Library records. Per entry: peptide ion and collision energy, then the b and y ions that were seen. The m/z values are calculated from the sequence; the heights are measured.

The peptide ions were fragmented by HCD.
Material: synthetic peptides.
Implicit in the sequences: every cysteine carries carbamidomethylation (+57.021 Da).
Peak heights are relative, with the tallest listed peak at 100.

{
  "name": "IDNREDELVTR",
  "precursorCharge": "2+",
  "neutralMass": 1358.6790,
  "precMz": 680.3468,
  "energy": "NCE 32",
  "Mz": [175.1190, 276.1666, 375.2350, 488.3191, 566.2913, 617.3617, 623.8047, 732.3887, 743.3318, 861.4312, 872.3745, 985.4585, 1084.5270, 1185.5746],
  "intensity": [7, 2, 1, 4, 100, 9, 2, 3, 6, 4, 4, 3, 2, 1],
  "ion": ["y1", "y2", "y3", "y4", "y9^2", "y5", "y10^2", "y6", "b6", "y7", "b7", "b8", "b9", "b10"]
}

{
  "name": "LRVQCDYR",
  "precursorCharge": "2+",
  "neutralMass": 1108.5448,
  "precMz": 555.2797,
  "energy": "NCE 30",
  "Mz": [175.1190, 270.1924, 338.1823, 497.3195, 613.2399, 741.2985, 772.3770, 840.3669, 935.4404],
  "intensity": [8, 2, 100, 2, 2, 3, 92, 8, 3],
  "ion": ["y1", "b2", "y2", "b4", "y4", "y5", "b6", "y6", "b7"]
}

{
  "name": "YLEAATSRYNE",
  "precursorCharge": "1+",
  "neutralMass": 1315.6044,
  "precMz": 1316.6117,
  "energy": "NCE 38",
  "Mz": [148.0604, 262.1034, 277.1547, 406.1973, 425.1667, 477.2344, 548.2715, 581.2678, 649.3192, 668.2998, 769.3475, 840.3846, 892.4523, 911.4218, 1040.4644, 1055.5156, 1153.5483, 1169.5586],
  "intensity": [2, 7, 100, 73, 9, 36, 9, 14, 7, 13, 7, 4, 22, 38, 4, 4, 3, 10],
  "ion": ["y1", "y2", "b2", "b3", "y3", "b4", "b5", "y4", "b6", "y5", "y6", "y7", "b8", "y8", "y9", "b9", "y10", "b10"]
}

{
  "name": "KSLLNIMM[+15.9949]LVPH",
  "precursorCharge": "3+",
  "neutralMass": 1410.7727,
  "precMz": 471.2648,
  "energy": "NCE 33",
  "Mz": [156.0768, 216.1343, 253.1295, 278.6763, 306.6623, 329.2183, 352.1979, 372.1826, 442.3024, 465.2820, 556.3453, 612.3174, 669.4294, 743.3578, 800.4698],
  "intensity": [47, 1, 100, 1, 3, 4, 8, 5, 6, 6, 17, 14, 25, 4, 4],
  "ion": ["y1", "b2", "y2", "b5^2", "y5^2", "b3", "y3", "y6^2", "b4", "y4", "b5", "y5", "b6", "y6", "b7"]
}

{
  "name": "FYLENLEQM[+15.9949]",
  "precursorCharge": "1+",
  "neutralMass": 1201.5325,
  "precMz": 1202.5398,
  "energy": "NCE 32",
  "Mz": [166.0532, 294.1118, 311.1390, 424.2231, 536.2385, 553.2657, 650.2814, 667.3086, 779.3240, 780.3926, 892.4081, 909.4352],
  "intensity": [49, 48, 100, 34, 8, 28, 43, 17, 6, 28, 9, 7],
  "ion": ["y1", "y2", "b2", "b3", "y4", "b4", "y5", "b5", "y6", "b6", "y7", "b7"]
}

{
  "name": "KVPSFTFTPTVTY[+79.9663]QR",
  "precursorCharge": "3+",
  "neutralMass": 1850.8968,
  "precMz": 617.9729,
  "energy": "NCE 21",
  "Mz": [228.1707, 303.1775, 324.1311, 373.6653, 404.2236, 454.7475, 472.7155, 503.2738, 523.2393, 546.2072, 553.7977, 559.3239, 596.7736, 603.3319, 647.2549, 653.8557, 660.3715, 746.3233, 807.4399, 812.8740, 847.3710, 908.4876, 944.4237, 1045.4714, 1106.5880, 1205.6565],
  "intensity": [7, 3, 4, 7, 1, 20, 100, 2, 12, 10, 5, 2, 1, 5, 34, 4, 5, 11, 16, 9, 6, 41, 36, 2, 6, 2],
  "ion": ["b2", "y2", "y4^2", "y5^2", "b7^2", "b8^2", "y7^2", "b9^2", "y8^2", "y3", "b10^2", "b5", "y9^2", "b11^2", "y4", "b12^2", "b6", "y5", "b7", "y13^2", "y6", "b8", "y7", "y8", "b10", "b11"]
}

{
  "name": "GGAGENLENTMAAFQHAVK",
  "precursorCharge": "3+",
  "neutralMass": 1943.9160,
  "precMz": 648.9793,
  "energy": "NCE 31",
  "Mz": [115.0502, 147.1128, 186.0873, 243.1088, 246.1812, 317.2183, 365.2057, 372.1514, 400.7243, 436.2429, 454.2773, 501.7631, 552.2869, 582.3358, 599.2784, 609.3084, 673.8297, 728.3210, 729.4042, 787.3932, 800.4413, 842.3639, 851.9145, 871.4785, 880.4252, 915.9438, 943.4116, 1002.5189, 1103.5667, 1217.6095, 1346.6521],
  "intensity": [10, 22, 26, 13, 10, 14, 5, 10, 8, 15, 29, 7, 6, 17, 6, 17, 33, 4, 48, 23, 61, 2, 6, 100, 19, 3, 10, 39, 19, 26, 16],
  "ion": ["b2", "y1", "b3", "b4", "y2", "y3", "y6^2", "b5", "y7^2", "y8^2", "y4", "y9^2", "y10^2", "y5", "b7", "y11^2", "y12^2", "b8", "y6", "y14^2", "y7", "b9", "y15^2", "y8", "y16^2", "y17^2", "b10", "y9", "y10", "y11", "y12"]
}

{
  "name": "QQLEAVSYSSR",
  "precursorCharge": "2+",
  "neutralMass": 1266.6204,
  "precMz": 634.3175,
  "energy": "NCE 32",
  "Mz": [175.1190, 257.1244, 262.1510, 349.1830, 370.2085, 512.2463, 570.2882, 599.2784, 698.3468, 769.3839, 898.4265, 1011.5106, 1139.5691],
  "intensity": [10, 25, 5, 14, 6, 19, 1, 100, 59, 85, 69, 70, 3],
  "ion": ["y1", "b2", "y2", "y3", "b3", "y4", "b5", "y5", "y6", "y7", "y8", "y9", "y10"]
}